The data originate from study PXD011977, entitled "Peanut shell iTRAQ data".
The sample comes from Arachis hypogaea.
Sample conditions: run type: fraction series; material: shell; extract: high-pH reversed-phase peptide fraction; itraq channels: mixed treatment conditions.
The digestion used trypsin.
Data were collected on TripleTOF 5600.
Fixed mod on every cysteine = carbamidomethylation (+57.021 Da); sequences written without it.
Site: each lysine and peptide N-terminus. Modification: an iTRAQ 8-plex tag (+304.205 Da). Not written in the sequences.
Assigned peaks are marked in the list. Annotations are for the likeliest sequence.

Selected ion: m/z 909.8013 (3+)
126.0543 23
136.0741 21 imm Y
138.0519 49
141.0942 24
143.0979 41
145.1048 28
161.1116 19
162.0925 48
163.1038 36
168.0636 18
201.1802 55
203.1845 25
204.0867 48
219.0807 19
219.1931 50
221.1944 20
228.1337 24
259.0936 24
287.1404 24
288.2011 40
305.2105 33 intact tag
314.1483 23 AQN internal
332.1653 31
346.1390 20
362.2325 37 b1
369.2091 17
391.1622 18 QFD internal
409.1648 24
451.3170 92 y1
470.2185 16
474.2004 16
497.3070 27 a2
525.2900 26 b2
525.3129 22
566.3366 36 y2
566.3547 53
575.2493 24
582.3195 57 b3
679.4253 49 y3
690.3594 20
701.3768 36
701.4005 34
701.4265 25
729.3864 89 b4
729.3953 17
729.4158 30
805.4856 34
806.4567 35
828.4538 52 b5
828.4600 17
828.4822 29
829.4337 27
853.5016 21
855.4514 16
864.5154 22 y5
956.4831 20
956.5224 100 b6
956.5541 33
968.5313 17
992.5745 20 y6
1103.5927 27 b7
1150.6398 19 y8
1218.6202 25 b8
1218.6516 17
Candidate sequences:
1) GYGFVQFDTEESAQNAIDK 0.99
Modified residues: only the fixed ones | Mass error: +6.3 ppm | Intensity explained: 38% | Order not shown by the fragments: T9-E11, S12-A13, N15-A16